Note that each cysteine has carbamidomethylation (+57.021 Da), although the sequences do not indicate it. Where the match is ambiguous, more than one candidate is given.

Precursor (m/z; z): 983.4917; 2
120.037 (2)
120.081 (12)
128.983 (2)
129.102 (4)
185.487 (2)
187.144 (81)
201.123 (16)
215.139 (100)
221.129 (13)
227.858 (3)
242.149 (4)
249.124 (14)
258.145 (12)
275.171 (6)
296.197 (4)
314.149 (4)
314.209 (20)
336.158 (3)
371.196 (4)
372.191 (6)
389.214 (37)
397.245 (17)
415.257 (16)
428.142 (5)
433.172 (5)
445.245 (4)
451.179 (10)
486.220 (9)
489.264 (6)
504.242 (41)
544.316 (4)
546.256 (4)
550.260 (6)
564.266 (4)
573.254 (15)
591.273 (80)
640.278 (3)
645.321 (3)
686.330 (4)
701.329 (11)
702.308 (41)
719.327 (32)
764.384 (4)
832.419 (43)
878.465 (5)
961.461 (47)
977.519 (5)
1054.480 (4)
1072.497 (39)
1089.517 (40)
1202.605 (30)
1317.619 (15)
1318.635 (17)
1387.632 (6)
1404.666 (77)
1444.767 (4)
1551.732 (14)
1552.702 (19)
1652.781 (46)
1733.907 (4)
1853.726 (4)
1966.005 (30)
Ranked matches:
#1 TLVTFSDIQELQSN[Deamidated]NQK [0.98]
PTMs: deamidation on N14
Elemental formula: C84H136N22O32
Calculated monoisotopic mass: 1964.9691 Da
Precursor mass error: -0.1 ppm
Neutral mass: 1964.969 Da
Fragment assignments:
120.081	F immonium
129.102	y1-H2O
187.144	a2
201.123	int(VT)
215.139	b2
221.129	int(TF-CO)
242.149	int(IQ)
249.124	int(TF)
258.145	y2-NH3
275.171	y2
296.197	b3-H2O
314.209	b3
336.158	int(TFS)
371.196	int(IQE)
372.191	y3-NH3
389.214	y3
397.245	b4-H2O
415.257	b4
486.220	int(DIQE)
504.242	y4
544.316	b5-H2O
591.273	y5
701.329	y6-H2O
702.308	y6-NH3
719.327	y6
764.384	b7
832.419	y7
961.461	y8
1072.497	y9-NH3
1089.517	y9
1202.605	y10
1317.619	y11
1387.632	y12-NH3
1404.666	y12
1551.732	y13
1652.781	y14

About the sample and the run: Organisms in this study: Spodoptera frugiperda and Trichoplusia ni. Experimental condition: strain: High Five; material: cells; extract: tryptic peptides, high pH reversed-phase prefractionated; method: MaxQuant Andromeda peak list, HCD FTMS. Proteins were digested with trypsin. Processing: isotope clusters collapsed and converted to charge 1; other peaks left as measured.